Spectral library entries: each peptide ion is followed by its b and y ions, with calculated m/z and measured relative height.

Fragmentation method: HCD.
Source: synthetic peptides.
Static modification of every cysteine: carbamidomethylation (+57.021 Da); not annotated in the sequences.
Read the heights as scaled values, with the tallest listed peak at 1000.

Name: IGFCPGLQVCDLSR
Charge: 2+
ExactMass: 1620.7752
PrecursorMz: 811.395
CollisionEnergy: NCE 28
msms:
- [171.113, 20, "b2"]
- [175.119, 20, "y1"]
- [262.151, 40, "y2"]
- [318.181, 120, "b3"]
- [375.235, 70, "y3"]
- [478.212, 180, "b4"]
- [490.262, 30, "y4"]
- [572.793, 290, "y10^2"]
- [575.265, 20, "b5"]
- [632.286, 30, "b6"]
- [650.293, 110, "y5"]
- [652.808, 300, "y11^2"]
- [726.342, 30, "y12^2"]
- [745.370, 30, "b7"]
- [749.361, 120, "y6"]
- [754.853, 20, "y13^2"]
- [873.429, 20, "b8"]
- [877.420, 170, "y7"]
- [972.497, 10, "b9"]
- [990.504, 40, "y8"]
- [1047.525, 90, "y9"]
- [1144.578, 1000, "y10"]
- [1304.609, 40, "y11"]

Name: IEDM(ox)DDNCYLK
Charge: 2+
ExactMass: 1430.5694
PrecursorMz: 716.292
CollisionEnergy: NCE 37
msms:
- [147.113, 1000, "y1"]
- [243.134, 630, "b2"]
- [260.197, 700, "y2"]
- [358.161, 380, "b3"]
- [423.260, 530, "y3"]
- [583.291, 510, "y4"]
- [697.334, 710, "y5"]
- [812.361, 570, "y6"]
- [927.388, 770, "y7"]
- [1074.423, 100, "y8"]
- [1189.450, 150, "y9"]
- [1318.493, 80, "y10"]

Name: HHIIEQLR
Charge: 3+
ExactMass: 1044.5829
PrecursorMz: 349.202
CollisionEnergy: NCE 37
msms:
- [138.066, 40, "b2^2"]
- [175.119, 450, "y1"]
- [251.150, 40, "b4^2"]
- [275.125, 1000, "b2"]
- [288.203, 150, "y2"]
- [388.209, 250, "b3"]
- [416.262, 220, "y3"]
- [545.304, 320, "y4"]
- [658.388, 50, "y5"]

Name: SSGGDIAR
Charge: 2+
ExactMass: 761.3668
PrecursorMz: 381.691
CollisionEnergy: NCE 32
msms:
- [175.071, 180, "b2"]
- [175.119, 220, "y1"]
- [246.156, 130, "y2"]
- [359.240, 410, "y3"]
- [474.267, 130, "y4"]
- [531.289, 260, "y5"]
- [588.310, 1000, "y6"]
- [675.342, 190, "y7"]

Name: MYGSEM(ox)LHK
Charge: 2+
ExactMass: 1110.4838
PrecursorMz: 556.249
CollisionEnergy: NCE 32
msms:
- [147.113, 90, "y1"]
- [284.172, 210, "y2"]
- [295.111, 220, "b2"]
- [352.133, 80, "b3"]
- [380.687, 30, "y6^2"]
- [397.256, 60, "y3"]
- [409.197, 110, "y7^2"]
- [490.729, 300, "y8^2"]
- [544.291, 60, "y4"]
- [673.334, 60, "y5"]
- [760.366, 120, "y6"]
- [817.387, 1000, "y7"]
- [965.386, 10, "b8"]
- [980.451, 320, "y8"]

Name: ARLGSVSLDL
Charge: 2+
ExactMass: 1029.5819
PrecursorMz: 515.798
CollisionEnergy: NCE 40
msms:
- [132.102, 560, "y1"]
- [228.146, 90, "b2"]
- [247.129, 500, "y2"]
- [336.195, 30, "b7^2"]
- [341.230, 20, "b3"]
- [398.251, 30, "b4"]
- [450.251, 60, "b9^2"]
- [485.283, 290, "b5"]
- [584.352, 370, "b6"]
- [671.383, 1000, "b7"]
- [784.468, 230, "b8"]
- [899.495, 700, "b9"]

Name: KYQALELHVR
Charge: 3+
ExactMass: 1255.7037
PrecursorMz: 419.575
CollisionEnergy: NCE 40
msms:
- [175.119, 900, "y1"]
- [206.127, 610, "y3^2"]
- [210.616, 20, "b3^2"]
- [262.669, 90, "y4^2"]
- [274.187, 710, "y2"]
- [292.166, 80, "b2"]
- [327.190, 30, "y5^2"]
- [383.732, 40, "y6^2"]
- [411.246, 1000, "y3"]
- [420.224, 120, "b3"]
- [491.261, 210, "b4"]
- [492.269, 60, "b8^2"]
- [524.330, 870, "y4"]
- [604.345, 80, "b5"]
- [653.373, 680, "y5"]
- [733.388, 40, "b6"]
- [766.457, 410, "y6"]
- [837.494, 590, "y7"]
- [965.553, 50, "y8"]

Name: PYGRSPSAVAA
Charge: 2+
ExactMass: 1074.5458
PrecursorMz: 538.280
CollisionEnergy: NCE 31
msms:
- [161.092, 340, "y2"]
- [260.160, 20, "y3"]
- [261.123, 30, "b2"]
- [373.185, 70, "b7^2"]
- [408.704, 660, "b8^2"]
- [458.238, 330, "b9^2"]
- [474.246, 20, "b4"]
- [493.756, 100, "b10^2"]
- [561.278, 20, "b5"]
- [745.363, 40, "b7"]
- [815.437, 130, "y9"]
- [816.400, 1000, "b8"]
- [915.468, 510, "b9"]
- [978.500, 150, "y10"]
- [986.505, 20, "b10"]

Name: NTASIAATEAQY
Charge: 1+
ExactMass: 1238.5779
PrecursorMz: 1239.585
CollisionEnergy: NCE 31
msms:
- [216.098, 1000, "b2"]
- [287.135, 517, "b3"]
- [310.140, 293, "y2"]
- [374.167, 776, "b4"]
- [381.177, 172, "y3"]
- [487.251, 241, "b5"]
- [558.288, 500, "b6"]
- [629.325, 207, "b7"]
- [730.373, 86, "b8"]
- [753.341, 103, "y7"]
- [859.416, 103, "b9"]
- [930.453, 103, "b10"]